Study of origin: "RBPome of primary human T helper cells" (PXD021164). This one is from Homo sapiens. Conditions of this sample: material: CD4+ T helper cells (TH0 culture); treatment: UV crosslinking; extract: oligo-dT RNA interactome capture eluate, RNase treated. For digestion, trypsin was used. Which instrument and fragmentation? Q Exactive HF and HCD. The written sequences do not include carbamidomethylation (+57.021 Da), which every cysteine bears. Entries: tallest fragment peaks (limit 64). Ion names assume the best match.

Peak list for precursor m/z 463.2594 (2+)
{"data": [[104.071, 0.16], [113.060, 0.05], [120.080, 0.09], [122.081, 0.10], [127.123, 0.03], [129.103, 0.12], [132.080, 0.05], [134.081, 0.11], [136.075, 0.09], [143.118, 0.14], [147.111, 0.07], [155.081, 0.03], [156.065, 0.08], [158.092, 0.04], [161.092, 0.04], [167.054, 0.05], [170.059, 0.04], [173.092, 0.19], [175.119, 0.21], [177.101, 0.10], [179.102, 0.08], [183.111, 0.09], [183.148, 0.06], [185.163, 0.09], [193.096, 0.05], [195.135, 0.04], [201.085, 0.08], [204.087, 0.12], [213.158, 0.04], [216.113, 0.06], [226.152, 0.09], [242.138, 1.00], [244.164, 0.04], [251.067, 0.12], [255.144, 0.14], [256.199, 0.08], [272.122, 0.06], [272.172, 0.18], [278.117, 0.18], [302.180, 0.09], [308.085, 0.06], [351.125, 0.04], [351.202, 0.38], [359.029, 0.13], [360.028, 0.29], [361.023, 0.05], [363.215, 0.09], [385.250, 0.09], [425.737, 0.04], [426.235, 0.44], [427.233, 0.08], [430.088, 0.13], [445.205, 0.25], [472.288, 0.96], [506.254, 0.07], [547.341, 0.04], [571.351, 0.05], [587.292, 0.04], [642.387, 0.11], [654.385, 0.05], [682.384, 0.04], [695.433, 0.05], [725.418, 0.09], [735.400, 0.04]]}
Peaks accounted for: y4 472.29, y1 175.12, a2 173.09, y7²⁺ 363.22, y7 725.42, b2 201.09, b3 272.12, y5 571.35, y6 654.39, y1-NH3 158.09
Suggested sequence: AEAT(-h2o)VIPSR
Confidence in the match: 85%
Alternative assignments: none
Modified residues: dehydration on T4
Calculated mass: 924.5029 Da
Backbone bonds with an ion: 5 of 8
Species: Homo sapiens